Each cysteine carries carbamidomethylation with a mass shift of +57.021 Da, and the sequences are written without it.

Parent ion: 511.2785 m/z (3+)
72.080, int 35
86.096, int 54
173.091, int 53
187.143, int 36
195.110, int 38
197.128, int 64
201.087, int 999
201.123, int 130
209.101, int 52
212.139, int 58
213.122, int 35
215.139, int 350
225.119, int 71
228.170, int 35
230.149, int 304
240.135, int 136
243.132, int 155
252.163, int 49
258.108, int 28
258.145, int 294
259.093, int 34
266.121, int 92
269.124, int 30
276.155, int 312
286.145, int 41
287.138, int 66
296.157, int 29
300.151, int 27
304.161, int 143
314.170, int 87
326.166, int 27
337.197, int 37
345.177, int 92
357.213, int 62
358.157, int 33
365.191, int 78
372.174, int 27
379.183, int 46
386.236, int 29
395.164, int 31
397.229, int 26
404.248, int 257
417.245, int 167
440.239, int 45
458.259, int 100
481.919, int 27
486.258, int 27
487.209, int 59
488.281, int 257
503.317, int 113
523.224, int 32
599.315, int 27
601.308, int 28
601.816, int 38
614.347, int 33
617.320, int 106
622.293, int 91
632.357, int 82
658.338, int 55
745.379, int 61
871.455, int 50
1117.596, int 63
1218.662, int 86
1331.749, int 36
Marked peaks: y2 +EK at 276.16, y3 +K at 404.25, y4 +V at 503.32, y4++ at 252.16, y5 +E at 632.36, y9 at 1117.60, y10 +T at 1218.66, y11 +L at 1331.75, b2 +AE at 201.09, b3 +L at 314.17, b6 +TKD at 658.34, y2-H2O at 258.15, y3-H2O at 386.24, y5-H2O at 614.35, y8-H2O++ at 486.26, y10-NH3++ at 601.31, b3-H2O at 296.16, a2 at 173.09, LT-CO internal at 187.14, LT-H2O internal at 197.13, TK-H2O internal at 212.14, LT internal at 215.14, VK internal at 228.17, TK internal at 230.15, EL internal at 243.13, EE internal at 259.09, TKD internal at 345.18, KDL internal at 357.21, LEE internal at 372.17, LTKD internal at 458.26, immonium V at 72.08, immonium L/I at 86.10
Matches:
1. AELTKDLEEVKEK (secure)
PTMs: none
Elemental formula: C66H114N16O25
Theoretical neutral mass: 1530.8141 Da
Precursor mass error: -0.3 ppm
Share of listed intensity explained: 66%
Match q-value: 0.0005
Protein match: Apolipoprotein A-I (APOA1, P08250)
Protein's organism: Gallus gallus
Precursor neutral mass: 1530.814 Da

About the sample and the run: Experimental condition: extract: tryptic peptide digest. Proteolysis was carried out with trypsin. Mass spectrometer used: timsTOF HT.